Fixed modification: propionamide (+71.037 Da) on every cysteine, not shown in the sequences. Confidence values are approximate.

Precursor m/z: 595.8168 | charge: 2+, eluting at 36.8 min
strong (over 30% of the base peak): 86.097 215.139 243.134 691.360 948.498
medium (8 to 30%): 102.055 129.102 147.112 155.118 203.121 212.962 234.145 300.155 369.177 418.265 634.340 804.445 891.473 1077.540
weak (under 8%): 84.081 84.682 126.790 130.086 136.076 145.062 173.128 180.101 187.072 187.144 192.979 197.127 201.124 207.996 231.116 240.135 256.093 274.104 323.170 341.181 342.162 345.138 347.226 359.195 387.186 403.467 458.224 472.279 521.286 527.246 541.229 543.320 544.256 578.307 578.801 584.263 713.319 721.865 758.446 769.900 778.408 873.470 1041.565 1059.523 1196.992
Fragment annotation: 86.10 [immonium L/I], 215.14 [a2], 948.50 [y10], 243.13 [b2], 691.36 [y7], 804.45 [y8], 234.15 [y2], 1077.54 [y11], 369.18 [b4-H2O], 300.16 [b3], 129.10 [y1-H2O], 634.34 [y6], 418.27 [y4], 147.11 [y1], 102.06 [immonium E], 891.47 [y9], 387.19 [b4], 347.23 [y3], 1059.52 [y11-H2O], 84.08 [immonium K-NH3], 359.20 [a4], 145.06 [internal GS], 345.14 [internal GSEA], 173.13 [internal SL-CO], 187.07 [internal EG], 201.12 [internal SL], 130.09 [y1-NH3], 274.10 [internal EGS], 256.09 [internal EGS-H2O], 873.47 [y9-H2O]
Assignment: LEGSLGSEALSK (99%)
Calculated monoisotopic mass: 1189.6190 Da
Organism: Bos taurus
Measured neutral mass: 1189.619 Da
Stretches of unproven order: S7-E8

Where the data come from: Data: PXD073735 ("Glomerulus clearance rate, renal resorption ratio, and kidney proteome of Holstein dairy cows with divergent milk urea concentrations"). This one is from Bos taurus. Experimental condition: strain: German Holstein; material: kidney cortex and medulla; medium: total mixed ration, 15% crude protein. Digest: trypsin. Spectrometer: Q Exactive HF.